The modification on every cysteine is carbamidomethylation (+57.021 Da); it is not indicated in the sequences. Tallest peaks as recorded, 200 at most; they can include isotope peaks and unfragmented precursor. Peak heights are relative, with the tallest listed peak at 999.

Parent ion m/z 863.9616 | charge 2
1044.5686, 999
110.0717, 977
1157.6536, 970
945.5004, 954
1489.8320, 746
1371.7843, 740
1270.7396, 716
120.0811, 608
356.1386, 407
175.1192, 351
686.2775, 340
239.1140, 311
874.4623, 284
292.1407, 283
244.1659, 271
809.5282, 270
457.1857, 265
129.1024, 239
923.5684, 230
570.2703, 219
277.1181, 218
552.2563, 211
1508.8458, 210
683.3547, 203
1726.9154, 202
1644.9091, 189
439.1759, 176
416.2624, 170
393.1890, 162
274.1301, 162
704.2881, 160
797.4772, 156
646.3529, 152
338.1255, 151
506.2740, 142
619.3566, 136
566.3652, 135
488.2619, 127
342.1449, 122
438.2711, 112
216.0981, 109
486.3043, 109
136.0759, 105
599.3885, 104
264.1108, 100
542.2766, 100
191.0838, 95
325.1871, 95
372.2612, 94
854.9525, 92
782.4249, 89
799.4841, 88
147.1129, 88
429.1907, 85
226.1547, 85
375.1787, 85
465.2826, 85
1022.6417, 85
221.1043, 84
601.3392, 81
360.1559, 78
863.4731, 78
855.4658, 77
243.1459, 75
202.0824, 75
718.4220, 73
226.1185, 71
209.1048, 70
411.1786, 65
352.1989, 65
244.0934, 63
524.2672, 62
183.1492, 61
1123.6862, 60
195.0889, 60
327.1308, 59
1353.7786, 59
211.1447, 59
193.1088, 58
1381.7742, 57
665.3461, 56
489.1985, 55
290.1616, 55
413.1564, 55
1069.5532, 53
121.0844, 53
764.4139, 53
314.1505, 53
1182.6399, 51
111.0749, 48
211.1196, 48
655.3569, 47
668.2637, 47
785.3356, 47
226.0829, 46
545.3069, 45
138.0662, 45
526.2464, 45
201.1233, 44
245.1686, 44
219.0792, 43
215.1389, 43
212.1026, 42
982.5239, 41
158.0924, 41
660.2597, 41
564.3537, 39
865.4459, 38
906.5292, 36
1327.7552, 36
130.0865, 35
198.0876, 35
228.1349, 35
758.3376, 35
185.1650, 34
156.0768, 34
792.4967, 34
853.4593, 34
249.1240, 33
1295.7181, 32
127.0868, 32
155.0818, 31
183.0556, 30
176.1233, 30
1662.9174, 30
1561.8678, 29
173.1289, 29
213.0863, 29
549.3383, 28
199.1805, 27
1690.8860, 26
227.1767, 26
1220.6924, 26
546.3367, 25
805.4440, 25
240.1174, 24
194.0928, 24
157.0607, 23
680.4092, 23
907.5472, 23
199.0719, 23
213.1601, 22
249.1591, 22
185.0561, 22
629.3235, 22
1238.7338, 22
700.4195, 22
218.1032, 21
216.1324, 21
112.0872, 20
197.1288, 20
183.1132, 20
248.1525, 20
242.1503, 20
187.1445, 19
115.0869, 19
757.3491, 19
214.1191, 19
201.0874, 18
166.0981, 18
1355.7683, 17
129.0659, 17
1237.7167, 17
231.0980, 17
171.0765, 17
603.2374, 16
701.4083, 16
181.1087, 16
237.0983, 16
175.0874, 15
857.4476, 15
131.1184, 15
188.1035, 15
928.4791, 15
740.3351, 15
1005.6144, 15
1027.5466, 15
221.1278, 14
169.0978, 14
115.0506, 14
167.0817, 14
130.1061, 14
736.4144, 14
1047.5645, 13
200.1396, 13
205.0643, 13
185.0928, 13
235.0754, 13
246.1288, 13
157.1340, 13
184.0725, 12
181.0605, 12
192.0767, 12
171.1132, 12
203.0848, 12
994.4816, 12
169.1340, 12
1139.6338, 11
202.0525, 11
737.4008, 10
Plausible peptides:
#1 M(+15.99)AHTLLVAEVTEQLR, 99%
Elemental formula: C74H127N21O24S
Calculated mass: 1725.9084 Da
Bonds covered: 11 of 14
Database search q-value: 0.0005
Peak labels: 1044.57 y9, 110.07 imm. H, 1157.65 y10, 945.50 y8, 1371.78 y12, 1270.74 y11, 356.14 b3, 175.12 y1, 239.11 internal HT, 874.46 y7, 292.14 b3-CH4SO, 457.19 b4, 570.27 b5, 552.26 b5-H2O, 1508.85 y13, 683.35 b6, 1726.92 p, 439.18 b4-H2O, 416.26 y3, 393.19 b4-CH4SO, 646.35 y5, 338.13 b3-H2O, 506.27 b5-CH4SO, 619.36 b6-CH4SO, 542.28 a5, 191.08 a2, 854.95 p-H2O^2+, 782.42 b7, 429.19 a4, 465.28 internal HTLL, 221.10 internal HT-H2O, 718.42 b7-CH4SO, 209.10 internal AH, 352.20 internal HTL, 1353.78 y12-H2O, 665.35 b6-H2O, 764.41 b7-H2O, 111.07 imm. H iso1, 211.12 internal HT-CO, 655.36 a6, 545.31 y4, 201.12 internal VT, 219.08 b2, 215.14 internal TL, 158.09 y1-NH3, 185.17 internal LV-CO, 853.46 b8, 155.08 b2-CH4SO, 176.12 y1 iso1, 1561.87 y14-H2O, 173.13 internal VT-CO, 213.09 internal TE-H2O, 199.18 internal LL-CO, 227.18 internal LL, 240.12 internal HT iso1, 213.16 internal LV, 629.32 y5-NH3, 112.09 imm. R-NH3, 197.13 internal TL-H2O, 183.11 internal VT-H2O, 242.15 internal QL, 187.14 internal TL-CO, 201.09 internal AE, 231.10 internal TE, 181.11 internal AH-CO, 928.48 y8-NH3, 1027.55 y9-NH3, 171.11 internal VA, 1139.63 y10-H2O

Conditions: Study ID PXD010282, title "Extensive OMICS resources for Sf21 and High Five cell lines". The study's record names Spodoptera frugiperda and Trichoplusia ni. Sample details: strain: Sf21; material: cells; extract: tryptic peptides, high pH reversed-phase prefractionated; method: MaxQuant Andromeda peak list, HCD FTMS. Protease: trypsin. The software merged each recognised isotope cluster into one peak at charge 1.